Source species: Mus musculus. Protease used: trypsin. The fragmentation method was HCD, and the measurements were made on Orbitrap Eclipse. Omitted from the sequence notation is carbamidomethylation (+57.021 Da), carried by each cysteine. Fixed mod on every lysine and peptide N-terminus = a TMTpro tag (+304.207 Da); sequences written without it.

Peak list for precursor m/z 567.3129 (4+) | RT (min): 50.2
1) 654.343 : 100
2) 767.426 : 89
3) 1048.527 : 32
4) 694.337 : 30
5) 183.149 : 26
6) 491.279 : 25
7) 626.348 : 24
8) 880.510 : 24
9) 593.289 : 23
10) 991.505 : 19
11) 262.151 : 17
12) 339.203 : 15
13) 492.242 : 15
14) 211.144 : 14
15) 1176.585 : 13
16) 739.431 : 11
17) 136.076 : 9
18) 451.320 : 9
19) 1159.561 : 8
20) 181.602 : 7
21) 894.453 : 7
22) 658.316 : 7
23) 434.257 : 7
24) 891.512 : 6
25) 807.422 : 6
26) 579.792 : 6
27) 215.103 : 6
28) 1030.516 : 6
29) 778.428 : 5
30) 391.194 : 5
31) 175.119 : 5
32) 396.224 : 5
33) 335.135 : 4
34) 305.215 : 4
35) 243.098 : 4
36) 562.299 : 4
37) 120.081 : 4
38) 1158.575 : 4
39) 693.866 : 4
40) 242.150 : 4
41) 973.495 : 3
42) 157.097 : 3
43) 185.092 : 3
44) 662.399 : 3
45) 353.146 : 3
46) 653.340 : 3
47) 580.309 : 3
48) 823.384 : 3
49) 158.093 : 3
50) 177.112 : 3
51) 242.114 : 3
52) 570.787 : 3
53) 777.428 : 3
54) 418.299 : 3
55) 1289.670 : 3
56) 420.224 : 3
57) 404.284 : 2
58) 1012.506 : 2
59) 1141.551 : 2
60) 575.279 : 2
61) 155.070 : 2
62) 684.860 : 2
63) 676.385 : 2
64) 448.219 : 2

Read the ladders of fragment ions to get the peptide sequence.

The precursor ion at m/z 567.3129 carries charge 4+, so its neutral mass is 2265.222 Da.

y series | from C-terminus | start H2O + H+ (19.018):
y1 175.119: +156.101 = R
y2 262.151: +87.032 = S
y3 391.194: +129.043 = E
y4 492.242: +101.048 = T
y5 593.289: +101.047 = T
y6 694.337: +101.048 = T
y7 807.422: +113.085 = L/I
y8 894.453: +87.031 = S
y9 991.505: +97.052 = P
y10 1048.527: +57.022 = G
y11 1176.585: +128.058 = Q
y12 1289.670: +113.085 = L/I
Remainder from the last y ion to MH+: 976.56 = an unassigned stretch

Beginning at a proton (1.007), read the b ions from the N-terminus:
b1 434.257: +433.250 = E with the terminal +304.21
b2 491.279: +57.022 = G
b3 654.343: +163.064 = Y
b4 767.426: +113.083 = L/I
b5 880.510: +113.084 = L/I

Across the two ladders, b 880.510 to the complement of y 1289.670: 97.06 = P

EGYIIPLQGPSLTTTESR, calculated mass 2265.218 Da, is the peptide that was matched. Caveat: nothing in these steps tells L from I.

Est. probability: 0.99
Ions assigned: {"654.343": "b3", "767.426": "b4", "1048.527": "y10", "694.337": "y6", "183.149": "internal IP-28", "491.279": "b2", "626.348": "a3", "880.510": "b5", "593.289": "y5", "991.505": "y9", "262.151": "y2", "339.203": "internal PLQ", "492.242": "y4", "211.144": "internal IP", "1176.585": "y11", "739.431": "a4", "136.076": "immonium Y", "1159.561": "y11-17", "894.453": "y8", "434.257": "b1", "807.422": "y7", "579.792": "y11-18^2", "1030.516": "y10-18", "391.194": "y3", "175.119": "y1", "396.224": "internal PLQG", "305.215": "whole tag", "1158.575": "y11-18", "693.866": "y13^2", "242.150": "internal LQ", "973.495": "y9-18", "157.097": "internal PS-28", "185.092": "internal PS", "580.309": "internal PLQGPS", "158.093": "y1-17", "242.114": "internal GPS", "1289.670": "y12", "575.279": "y5-18", "684.860": "y13-18^2"}